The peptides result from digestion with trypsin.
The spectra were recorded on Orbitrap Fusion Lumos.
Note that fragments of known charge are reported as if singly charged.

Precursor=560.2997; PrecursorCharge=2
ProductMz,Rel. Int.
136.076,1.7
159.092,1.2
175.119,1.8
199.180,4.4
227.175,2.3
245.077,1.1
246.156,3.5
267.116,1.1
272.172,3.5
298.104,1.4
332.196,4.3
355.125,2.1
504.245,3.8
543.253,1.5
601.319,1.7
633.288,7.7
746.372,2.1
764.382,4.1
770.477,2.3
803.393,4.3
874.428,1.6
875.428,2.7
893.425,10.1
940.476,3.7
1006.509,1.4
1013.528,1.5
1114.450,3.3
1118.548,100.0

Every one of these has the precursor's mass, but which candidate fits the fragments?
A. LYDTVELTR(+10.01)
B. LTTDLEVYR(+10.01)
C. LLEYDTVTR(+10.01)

Answer: C (LLEYDTVTR(+10.01)).

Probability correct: 0.99
Ions assigned: y7+ = 893.425, a2+ = 199.180, y6+ = 764.382, b2+ = 227.175, y6-H2O+ = 746.372, imm. Y = 136.076, y5+ = 601.319, y8+ = 1006.509